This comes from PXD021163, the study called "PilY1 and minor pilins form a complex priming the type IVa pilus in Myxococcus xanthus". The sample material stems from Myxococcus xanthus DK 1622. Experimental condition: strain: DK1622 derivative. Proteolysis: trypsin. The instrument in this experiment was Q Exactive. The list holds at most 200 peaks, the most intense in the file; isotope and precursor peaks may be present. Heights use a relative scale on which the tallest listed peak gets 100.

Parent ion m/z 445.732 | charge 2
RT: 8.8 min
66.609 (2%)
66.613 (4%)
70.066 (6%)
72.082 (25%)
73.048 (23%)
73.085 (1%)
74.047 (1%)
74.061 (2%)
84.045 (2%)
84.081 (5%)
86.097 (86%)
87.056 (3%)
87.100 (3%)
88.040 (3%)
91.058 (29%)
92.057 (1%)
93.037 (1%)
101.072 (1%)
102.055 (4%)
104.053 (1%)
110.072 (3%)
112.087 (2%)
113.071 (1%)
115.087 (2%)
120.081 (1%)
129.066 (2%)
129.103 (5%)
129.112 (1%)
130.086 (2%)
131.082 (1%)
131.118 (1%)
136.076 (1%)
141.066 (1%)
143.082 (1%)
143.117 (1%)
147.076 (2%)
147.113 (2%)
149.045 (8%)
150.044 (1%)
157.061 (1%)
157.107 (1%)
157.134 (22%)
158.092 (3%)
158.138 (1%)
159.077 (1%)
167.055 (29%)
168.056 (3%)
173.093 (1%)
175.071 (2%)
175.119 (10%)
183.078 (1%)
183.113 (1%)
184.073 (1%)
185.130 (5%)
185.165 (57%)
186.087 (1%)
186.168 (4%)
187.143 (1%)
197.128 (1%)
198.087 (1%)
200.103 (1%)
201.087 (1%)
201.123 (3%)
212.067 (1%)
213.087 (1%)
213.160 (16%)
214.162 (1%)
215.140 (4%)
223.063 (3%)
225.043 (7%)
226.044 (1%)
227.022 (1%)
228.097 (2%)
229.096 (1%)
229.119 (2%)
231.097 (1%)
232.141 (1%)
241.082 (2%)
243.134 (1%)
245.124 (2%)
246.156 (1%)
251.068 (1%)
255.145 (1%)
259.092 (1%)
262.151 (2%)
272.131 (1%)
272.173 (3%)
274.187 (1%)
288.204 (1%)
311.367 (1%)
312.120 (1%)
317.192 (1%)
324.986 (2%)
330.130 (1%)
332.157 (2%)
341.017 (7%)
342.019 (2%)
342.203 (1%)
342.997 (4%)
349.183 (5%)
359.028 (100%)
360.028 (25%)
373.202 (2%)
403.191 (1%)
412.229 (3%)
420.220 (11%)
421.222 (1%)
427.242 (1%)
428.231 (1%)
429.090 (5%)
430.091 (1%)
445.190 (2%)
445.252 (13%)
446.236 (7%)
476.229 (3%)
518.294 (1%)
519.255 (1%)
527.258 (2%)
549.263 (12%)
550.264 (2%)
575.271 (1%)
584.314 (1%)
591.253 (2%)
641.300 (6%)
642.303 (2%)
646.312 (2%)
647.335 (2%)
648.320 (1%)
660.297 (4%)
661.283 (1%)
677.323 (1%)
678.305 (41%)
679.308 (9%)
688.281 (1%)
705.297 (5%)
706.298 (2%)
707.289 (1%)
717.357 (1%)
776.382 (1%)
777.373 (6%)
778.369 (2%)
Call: LVEEASSR
Est. probability: 0.99
Mods: none
Calculated mass: 889.4505 Da
Bond coverage: 7 of 7
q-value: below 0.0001
Protein: SAM-dependent methyltransferase (MXAN_5681, Q1D0K4)
Residues: 53-60
Species: Myxococcus xanthus
Precursor neutral mass: 889.449 Da
Residues whose order the peaks leave open: none
Matched peaks:
m/z 175.119: y(1)
m/z 262.151: y(2)
m/z 349.183: y(3)
m/z 420.220: y(4)
m/z 549.263: y(5)
m/z 678.305: y(6)
m/z 777.373: y(7)
m/z 213.160: b(2)
m/z 342.203: b(3)
m/z 157.107: y(1)-H2O
m/z 158.092: y(1)-NH3
m/z 245.124: y(2)-NH3
m/z 332.157: y(3)-NH3
m/z 403.191: y(4)-NH3
m/z 660.297: y(6)-H2O
m/z 661.283: y(6)-NH3
m/z 185.165: a(2)
m/z 131.082: internal AS-CO
m/z 141.066: internal AS-H2O
m/z 147.076: internal SS-CO
m/z 157.061: internal SS-H2O
m/z 159.077: internal AS
m/z 173.093: internal EA-CO
m/z 175.071: internal SS
m/z 183.078: internal EA-H2O
m/z 201.087: internal EA
m/z 201.123: internal VE-CO
m/z 229.119: internal VE
m/z 231.097: internal EE-CO
m/z 241.082: internal EE-H2O
m/z 259.092: internal EE
m/z 312.120: internal EEA-H2O
m/z 330.130: internal EEA
m/z 72.082: immonium V
m/z 84.045: immonium E-H2O
m/z 86.097: immonium L/I
m/z 102.055: immonium E
m/z 112.087: immonium R-NH3
m/z 129.112: immonium R
m/z 73.085: immonium V isotope
m/z 87.100: immonium L/I isotope
m/z 186.168: a(2) isotope
m/z 214.162: b(2) isotope
m/z 421.222: y(4) isotope
m/z 550.264: y(5) isotope
m/z 679.308: y(6) isotope
m/z 778.369: y(7) isotope